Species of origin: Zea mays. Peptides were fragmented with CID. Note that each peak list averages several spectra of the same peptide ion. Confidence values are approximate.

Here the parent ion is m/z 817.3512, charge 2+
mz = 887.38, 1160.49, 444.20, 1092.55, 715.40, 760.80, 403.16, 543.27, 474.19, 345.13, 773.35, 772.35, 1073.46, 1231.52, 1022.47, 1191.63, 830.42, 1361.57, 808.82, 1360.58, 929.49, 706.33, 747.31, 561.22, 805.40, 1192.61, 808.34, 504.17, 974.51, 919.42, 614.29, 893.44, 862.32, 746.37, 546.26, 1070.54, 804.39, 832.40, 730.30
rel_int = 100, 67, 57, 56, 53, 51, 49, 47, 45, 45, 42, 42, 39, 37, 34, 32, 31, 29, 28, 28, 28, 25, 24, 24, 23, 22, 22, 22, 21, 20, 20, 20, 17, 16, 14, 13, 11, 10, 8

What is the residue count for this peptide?
Number of residues: 13.

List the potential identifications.
* IC[Carbamidomethyl]EASWDGTYEFR 99%

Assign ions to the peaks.
y(4): 614.29
y(6): 772.35
y(7): 887.38
y(8): 1073.46
y(9): 1160.49
y(10): 1231.52
y(11): 1360.58
y(12)^2: 760.80
b(3): 403.16
b(4): 474.19
b(5): 561.22
b(6): 747.31
b(7): 862.32
prec-H2O^2: 808.34
prec-NH3^2: 808.82
y(6) M+1: 773.35
y(11) M+1: 1361.57